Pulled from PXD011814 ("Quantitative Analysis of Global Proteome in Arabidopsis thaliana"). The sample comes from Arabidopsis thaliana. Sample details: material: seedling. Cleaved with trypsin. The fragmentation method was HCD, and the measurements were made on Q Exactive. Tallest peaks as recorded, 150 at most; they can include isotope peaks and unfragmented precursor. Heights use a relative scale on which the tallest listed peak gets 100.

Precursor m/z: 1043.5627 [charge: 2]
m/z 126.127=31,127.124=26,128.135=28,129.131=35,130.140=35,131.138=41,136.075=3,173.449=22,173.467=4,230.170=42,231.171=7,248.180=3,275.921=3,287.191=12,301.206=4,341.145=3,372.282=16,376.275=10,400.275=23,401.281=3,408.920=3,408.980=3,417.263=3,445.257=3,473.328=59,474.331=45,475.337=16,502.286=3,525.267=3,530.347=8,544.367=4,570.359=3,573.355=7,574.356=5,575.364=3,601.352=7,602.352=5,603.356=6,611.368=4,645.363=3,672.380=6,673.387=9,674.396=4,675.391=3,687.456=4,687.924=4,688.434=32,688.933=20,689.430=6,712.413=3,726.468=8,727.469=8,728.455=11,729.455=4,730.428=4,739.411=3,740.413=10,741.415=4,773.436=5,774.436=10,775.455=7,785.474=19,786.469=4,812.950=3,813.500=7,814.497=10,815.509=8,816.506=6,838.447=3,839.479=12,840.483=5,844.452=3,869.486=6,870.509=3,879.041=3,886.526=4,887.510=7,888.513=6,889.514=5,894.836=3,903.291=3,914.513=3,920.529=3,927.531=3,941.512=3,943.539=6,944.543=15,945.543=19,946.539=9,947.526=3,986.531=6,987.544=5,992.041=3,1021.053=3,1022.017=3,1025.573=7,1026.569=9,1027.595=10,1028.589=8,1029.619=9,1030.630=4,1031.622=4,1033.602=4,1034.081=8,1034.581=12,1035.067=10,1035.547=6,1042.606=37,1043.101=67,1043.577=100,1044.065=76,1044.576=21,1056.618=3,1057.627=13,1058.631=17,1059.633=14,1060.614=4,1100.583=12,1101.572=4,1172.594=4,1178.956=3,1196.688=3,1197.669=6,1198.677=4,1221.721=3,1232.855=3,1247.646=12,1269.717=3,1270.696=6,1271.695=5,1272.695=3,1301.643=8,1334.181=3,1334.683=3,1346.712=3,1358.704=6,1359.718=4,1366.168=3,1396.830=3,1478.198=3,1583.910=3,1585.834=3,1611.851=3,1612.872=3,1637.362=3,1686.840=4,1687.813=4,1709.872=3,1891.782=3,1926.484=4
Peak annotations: 376.28 y1 +K(tmt), 473.33 y2 +P, 530.35 y3 +G, 728.46 y5 +PT, 785.47 y6 +G, 914.51 y7 +E, 1100.58 y9 +GE, 1247.65 y10 +F, 1346.71 y11 +V, 1686.84 y14 +PNE, 287.19 b1 +(tmt)-G, 400.28 b2 +L, 611.37 b4 +PN, 740.41 b5 +E, 839.48 b6 +V, 986.53 b7 +F, 1172.59 b9 +GE, 1301.64 b10 +E, 1025.57 b8-H2O, 372.28 a2, 712.41 a5, 1035.07 precursor-NH3(2+), 341.15 int PNE, 230.17 intact tag, 126.13 reporter ion, 127.12 reporter ion, 128.14 reporter ion, 129.13 reporter ion, 130.14 reporter ion, 131.14 reporter ion, 231.17 intact tag+i, 401.28 b2+i, 729.46 y5+i, 741.42 b5+i, 840.48 b6+i
Suggested sequence: (tmt)-GLPNEVFGEEGPTGPK(tmt) 99%
Elemental formula: C88[13C]8H150N20[15N]2O29
Calculated monoisotopic mass: 2085.1148 Da
Matched intensity: 35%
Backbone bonds with an ion: 12 of 15
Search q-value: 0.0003
Measured neutral mass: 2085.111 Da